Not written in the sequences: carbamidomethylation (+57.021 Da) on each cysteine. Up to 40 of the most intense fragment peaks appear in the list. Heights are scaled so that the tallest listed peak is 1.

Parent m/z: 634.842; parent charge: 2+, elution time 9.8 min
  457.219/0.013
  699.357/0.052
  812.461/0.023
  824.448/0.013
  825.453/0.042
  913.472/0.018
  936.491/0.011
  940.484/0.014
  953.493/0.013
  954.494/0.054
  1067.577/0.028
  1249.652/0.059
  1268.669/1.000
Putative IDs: {"GRQDLEIQGPR": "tentative, 60%", "anything else": "tentative, 40%"}
Explained peaks: 457.219 = b4; 812.461 = y7; 940.484 = b8; 1268.669 = precursor

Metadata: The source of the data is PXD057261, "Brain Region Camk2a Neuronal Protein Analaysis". Derived from Mus musculus. The sample: extract: BONCAT-labelled protein enrichment (DBCO beads). Enzyme: trypsin. Acquired on timsTOF Pro.